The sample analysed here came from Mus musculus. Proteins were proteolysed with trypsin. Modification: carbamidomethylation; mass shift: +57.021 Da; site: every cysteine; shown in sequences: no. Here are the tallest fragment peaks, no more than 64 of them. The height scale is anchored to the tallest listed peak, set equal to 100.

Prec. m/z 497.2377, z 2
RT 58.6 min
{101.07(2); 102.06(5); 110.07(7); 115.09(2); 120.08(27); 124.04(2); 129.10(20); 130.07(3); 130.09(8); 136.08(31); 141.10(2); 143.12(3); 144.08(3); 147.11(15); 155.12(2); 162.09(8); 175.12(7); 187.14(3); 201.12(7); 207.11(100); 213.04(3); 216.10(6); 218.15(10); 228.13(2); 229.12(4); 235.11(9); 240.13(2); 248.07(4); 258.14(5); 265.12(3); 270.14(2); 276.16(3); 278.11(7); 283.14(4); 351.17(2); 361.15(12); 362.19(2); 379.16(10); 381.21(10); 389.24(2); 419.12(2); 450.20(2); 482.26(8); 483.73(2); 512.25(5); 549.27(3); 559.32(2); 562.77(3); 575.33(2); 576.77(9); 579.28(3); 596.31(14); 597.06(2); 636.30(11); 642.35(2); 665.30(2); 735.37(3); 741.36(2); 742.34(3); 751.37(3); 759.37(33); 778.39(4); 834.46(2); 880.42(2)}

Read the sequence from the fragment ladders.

Precursor at m/z 497.2377 and 2+, hence neutral mass 992.461 Da.

Here is the y series, read from the C-terminus and starting from water plus a proton (19.018):
y1 147.11: +128.09 = K
y2 218.15: +71.04 = A
y3 381.21: +163.06 = Y
y4 482.26: +101.05 = T
y5 596.31: +114.05 = N
y6 759.37: +163.06 = Y
From the end of the y ladder to the whole peptide (MH+): 234.10 = a gap (could be A + Y, or F + S, or H + P, in either order)

Reading, N- to C-terminus: [234.10 Da]YNTYAK (unresolved stretches are given as masses).

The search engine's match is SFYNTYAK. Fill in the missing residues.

- SF: calculated 234.100, observed 234.10
The whole peptide comes to 992.460 Da, against 992.461 measured.

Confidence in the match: very strong, 99%
What each peak is: immonium F = 120.08; y1-18 = 129.10; y1-17 = 130.09; immonium Y = 136.08; y1 = 147.11; y2-17 = 201.12; a2 = 207.11; int(NT) = 216.10; y2 = 218.15; b2 = 235.11; int(TY) = 265.12; int(YN) = 278.11; int(YNT-18) = 361.15; int(YNT) = 379.16; y3 = 381.21; int(NTYA) = 450.20; y4 = 482.26; y5-17 = 579.28; y5 = 596.31; y6-18 = 741.36; y6-17 = 742.34; y6 = 759.37